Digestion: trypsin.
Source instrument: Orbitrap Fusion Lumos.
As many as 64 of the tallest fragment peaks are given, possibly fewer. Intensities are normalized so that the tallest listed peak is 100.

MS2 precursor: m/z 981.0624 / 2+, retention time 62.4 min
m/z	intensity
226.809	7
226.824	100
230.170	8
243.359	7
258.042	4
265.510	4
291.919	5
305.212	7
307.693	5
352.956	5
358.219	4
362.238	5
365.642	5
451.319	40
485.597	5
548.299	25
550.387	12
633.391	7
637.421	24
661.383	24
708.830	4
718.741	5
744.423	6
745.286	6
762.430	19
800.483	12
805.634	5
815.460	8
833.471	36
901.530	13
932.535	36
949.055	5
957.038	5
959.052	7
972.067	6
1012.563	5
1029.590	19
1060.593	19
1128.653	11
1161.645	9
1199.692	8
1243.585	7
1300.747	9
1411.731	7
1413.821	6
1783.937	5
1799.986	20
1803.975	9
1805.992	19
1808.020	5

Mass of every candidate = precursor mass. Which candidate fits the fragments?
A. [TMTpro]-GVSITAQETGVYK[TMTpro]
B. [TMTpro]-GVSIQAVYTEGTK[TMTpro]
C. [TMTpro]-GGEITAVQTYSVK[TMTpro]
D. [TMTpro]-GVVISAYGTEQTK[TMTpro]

(C)

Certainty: confident
Interpreted peaks: whole tag (305.212), b1 (362.238), y1 (451.319), b3 (548.299), y2 (550.387), a4 (633.391), y3 (637.421), b4 (661.383), b5-H2O (744.423), b5 (762.430), y4 (800.483), b6-H2O (815.460), b6 (833.471), y5 (901.530), b7 (932.535), y6-NH3 (1012.563), y6 (1029.590), b8 (1060.593), y7 (1128.653), b9 (1161.645), y8 (1199.692), y9 (1300.747), b11 (1411.731), y10 (1413.821)